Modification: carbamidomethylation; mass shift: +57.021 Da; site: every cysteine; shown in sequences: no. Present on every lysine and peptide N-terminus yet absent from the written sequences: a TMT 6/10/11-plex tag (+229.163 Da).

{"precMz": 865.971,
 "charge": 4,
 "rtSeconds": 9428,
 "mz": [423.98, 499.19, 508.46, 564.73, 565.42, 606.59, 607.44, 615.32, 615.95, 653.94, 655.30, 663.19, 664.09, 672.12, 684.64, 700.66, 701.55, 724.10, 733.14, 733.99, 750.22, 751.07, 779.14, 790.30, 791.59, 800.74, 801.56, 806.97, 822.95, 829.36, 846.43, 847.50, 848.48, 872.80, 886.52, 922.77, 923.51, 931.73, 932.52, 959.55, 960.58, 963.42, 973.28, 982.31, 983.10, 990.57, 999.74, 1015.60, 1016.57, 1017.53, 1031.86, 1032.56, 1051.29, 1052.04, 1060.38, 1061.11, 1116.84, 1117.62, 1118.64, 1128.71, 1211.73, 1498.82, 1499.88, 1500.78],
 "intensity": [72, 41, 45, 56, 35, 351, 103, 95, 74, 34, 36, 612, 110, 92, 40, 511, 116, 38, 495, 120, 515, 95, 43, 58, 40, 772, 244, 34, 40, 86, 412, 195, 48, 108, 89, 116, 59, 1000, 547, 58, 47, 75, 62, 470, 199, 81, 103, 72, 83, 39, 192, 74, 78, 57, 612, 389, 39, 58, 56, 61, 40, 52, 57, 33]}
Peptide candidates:
1) LLTDTLELTLGVTPEGNPPPTLLPSQETER | 90%
Chemical formula: C150[13C]4H255N36[15N]O52
Calculated monoisotopic mass: 3459.8551 Da
Matched intensity: 57%
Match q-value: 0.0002
From protein: Chaperone Ric-8A (RIC8A, Q9NPQ8)
Protein positions: 191-220
Protein's organism: Homo sapiens
Measured neutral mass: 3459.855 Da
Order not shown by the fragments: L1-L6, P14-N17, P18-L22, P24-R30
Assigned peaks: 615.32 = b9++, 672.12 = b10++ or b4, 700.66 = b11++, 733.14 = y13++, 750.22 = b12++, 800.74 = b13++, 829.36 = y7-NH3, 846.43 = y7, 847.50 = y7 iso1, 886.52 = b6, 922.77 = y17-H2O++ or y17-NH3++, 931.73 = y17++, 959.55 = y8, 982.31 = y18++, 1015.60 = b7, 1031.86 = y19++, 1060.38 = y20++, 1116.84 = y21++, 1128.71 = b8, 1211.73 = b9-H2O, 1498.82 = b12, 1499.88 = b12 iso1

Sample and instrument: Sampled organism(s): Homo sapiens. The sample: fraction: 17. Digest: trypsin. Acquisition details: instrument Orbitrap Fusion Lumos, fragmentation CID. Expect fragment mass errors of up to 0.5 m/z.